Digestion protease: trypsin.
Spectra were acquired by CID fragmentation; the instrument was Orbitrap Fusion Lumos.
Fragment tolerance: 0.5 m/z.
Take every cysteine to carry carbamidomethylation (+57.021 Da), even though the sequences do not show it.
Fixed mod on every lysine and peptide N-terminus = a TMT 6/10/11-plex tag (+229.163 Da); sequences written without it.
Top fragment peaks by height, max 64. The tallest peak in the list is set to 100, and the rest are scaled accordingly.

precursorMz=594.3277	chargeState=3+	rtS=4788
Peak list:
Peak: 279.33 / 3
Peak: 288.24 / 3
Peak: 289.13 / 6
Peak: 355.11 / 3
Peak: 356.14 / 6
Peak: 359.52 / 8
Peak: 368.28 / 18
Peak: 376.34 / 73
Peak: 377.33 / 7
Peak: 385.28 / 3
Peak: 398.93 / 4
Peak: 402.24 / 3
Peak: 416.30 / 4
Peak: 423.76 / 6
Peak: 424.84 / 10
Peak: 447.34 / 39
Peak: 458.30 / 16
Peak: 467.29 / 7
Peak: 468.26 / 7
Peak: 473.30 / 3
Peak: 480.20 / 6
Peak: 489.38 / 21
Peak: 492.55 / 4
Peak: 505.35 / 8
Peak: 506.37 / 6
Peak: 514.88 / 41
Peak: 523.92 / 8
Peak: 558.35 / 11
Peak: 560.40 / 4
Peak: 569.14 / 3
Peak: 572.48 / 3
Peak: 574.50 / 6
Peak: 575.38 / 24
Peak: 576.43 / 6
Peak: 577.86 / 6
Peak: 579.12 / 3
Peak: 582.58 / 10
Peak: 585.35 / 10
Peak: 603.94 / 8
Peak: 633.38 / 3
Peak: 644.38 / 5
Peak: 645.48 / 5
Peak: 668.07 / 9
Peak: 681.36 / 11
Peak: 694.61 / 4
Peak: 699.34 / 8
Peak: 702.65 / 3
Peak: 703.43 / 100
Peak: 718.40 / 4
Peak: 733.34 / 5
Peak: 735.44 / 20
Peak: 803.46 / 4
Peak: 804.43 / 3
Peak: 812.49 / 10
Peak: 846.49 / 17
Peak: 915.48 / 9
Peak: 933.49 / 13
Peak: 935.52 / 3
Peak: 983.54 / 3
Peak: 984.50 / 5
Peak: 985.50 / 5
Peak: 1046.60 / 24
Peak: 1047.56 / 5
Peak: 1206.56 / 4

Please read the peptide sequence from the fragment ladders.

At charge 3+, a precursor m/z of 594.3277 gives a neutral mass of 1779.961 Da.

y series, read from the C-terminus, beginning at water plus a proton (19.018):
y1 376.34: +357.32 = K(+229.16)
y2 447.34: +71.00 = A
y3 575.38: +128.04 = Q
y4 735.44: +160.06 = C(+57.02)
y6 935.52: +200.08 = a gap consistent with A + E, or L/I + S, or T + V
From: last y ion; to: whole peptide (MH+); difference: 845.45 = residues left unassigned

b-ion ladder, read starting at the N-terminus, from a single proton (1.007):
b? 733.34: +732.33 = residues left unassigned
b? 846.49: +113.15 = L/I
b? 933.49: +87.00 = S
b? 1046.60: +113.11 = L/I
b? 1206.56: +159.96 = C(+57.02)
MH+ - H2O - last b ion: 556.40 = residues left unassigned

Reading, N- to C-terminus: [732.33 Da]LSLCQAK (unresolved stretches are given as masses). Mass does not tell L from I, so L stands for either.

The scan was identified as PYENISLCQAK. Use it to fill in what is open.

732.33: [+229.1629]-PYEN, 732.365 by calculation
Total: 1779.960 Da calculated, 1779.961 Da from the precursor.

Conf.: high, 99%
What each peak is: y(3) 2+ at 288.24 | y(4) 2+ at 368.28 | y(1) at 376.34 | y(1) iso1 at 377.33 | b(5) 2+ at 423.76 | y(5) 2+ at 424.84 | y(2) at 447.34 | b(6)-H2O 2+ at 458.30 | b(6) 2+ at 467.29 | y(6) 2+ at 468.26 | b(7)-H2O 2+ at 514.88 | b(7) 2+ at 523.92 | y(3)-NH3 at 558.35 | y(3) at 575.38 | y(3) iso1 at 576.43 | b(8) 2+ at 603.94 | b(9) 2+ at 668.07 | b(10) 2+ at 703.43 | y(4)-NH3 at 718.40 | b(4) at 733.34 | y(4) at 735.44 | b(5) at 846.49 | b(6)-H2O at 915.48 | b(6) at 933.49 | y(6) at 935.52 | b(7) at 1046.60 | b(7) iso1 at 1047.56 | b(8) at 1206.56